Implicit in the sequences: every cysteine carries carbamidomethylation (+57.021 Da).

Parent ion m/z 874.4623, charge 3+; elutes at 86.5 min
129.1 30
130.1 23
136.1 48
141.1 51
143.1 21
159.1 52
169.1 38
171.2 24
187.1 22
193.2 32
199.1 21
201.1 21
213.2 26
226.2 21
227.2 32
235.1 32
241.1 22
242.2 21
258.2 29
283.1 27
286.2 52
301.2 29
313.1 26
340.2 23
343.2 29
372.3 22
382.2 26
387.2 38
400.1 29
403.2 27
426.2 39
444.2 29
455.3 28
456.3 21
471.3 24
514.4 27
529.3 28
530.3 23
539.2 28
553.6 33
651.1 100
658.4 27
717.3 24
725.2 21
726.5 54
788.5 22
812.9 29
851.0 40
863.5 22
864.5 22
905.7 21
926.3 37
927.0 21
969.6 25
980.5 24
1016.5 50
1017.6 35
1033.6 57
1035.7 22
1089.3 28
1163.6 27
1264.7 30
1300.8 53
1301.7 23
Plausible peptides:
1. APPQEQIEVTEVPPHGWLVIEPR (high, 99%)
Elemental formula: C120H185N31O35 | Matched intensity: 24% | Bonds covered: 7 of 22 | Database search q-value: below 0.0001 | Protein match: Alpha-amylase 3 (MSMEG_3576, A0QY91) | Residues: 413-435 | Species: Mycolicibacterium smegmatis | Observed mass: 2620.365 Da | Residues whose order the peaks leave open: P3-V12, P13-H15, G16-W17, L18-V19, E21-R23
Annotated peaks:
129.1 30 ?
130.1 23 ?
136.1 48 ?
141.1 51 a2
143.1 21 ?
159.1 52 imm W
169.1 38 b2
171.2 24 ?
187.1 22 ?
193.2 32 ?
199.1 21 ?
201.1 21 y3^2+
213.2 26 ?
226.2 21 ?
227.2 32 ?
235.1 32 ?
241.1 22 ?
242.2 21 ?
258.2 29 ?
283.1 27 ?
286.2 52 ?
301.2 29 ?
313.1 26 ?
340.2 23 ?
343.2 29 ?
372.3 22 ?
382.2 26 ?
387.2 38 ?
400.1 29 ?
403.2 27 ?
426.2 39 ?
444.2 29 ?
455.3 28 ?
456.3 21 ?
471.3 24 ?
514.4 27 y4
529.3 28 ?
530.3 23 ?
539.2 28 ?
553.6 33 ?
651.1 100 y11^2+
658.4 27 ?
717.3 24 ?
725.2 21 ?
726.5 54 y6
788.5 22 ?
812.9 29 ?
851.0 40 y22^3+
863.5 22 ?
864.5 22 ?
905.7 21 ?
926.3 37 ?
927.0 21 ?
969.6 25 y8
980.5 24 ?
1016.5 50 ?
1017.6 35 ?
1033.6 57 ?
1035.7 22 ?
1089.3 28 ?
1163.6 27 ?
1264.7 30 ?
1300.8 53 y11
1301.7 23 y11 isotope

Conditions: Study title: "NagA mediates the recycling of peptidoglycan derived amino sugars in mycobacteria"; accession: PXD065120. The sample comes from Mycolicibacterium smegmatis. Recorded for this sample: material: whole cells; medium: Middlebrook 7H9; time: mid-exponential phase (OD600 0.8); genotype: wild type. The protease used was trypsin. Tandem mass spectra were obtained on Orbitrap Fusion. MS2 resolution: low (0.5 m/z tolerance).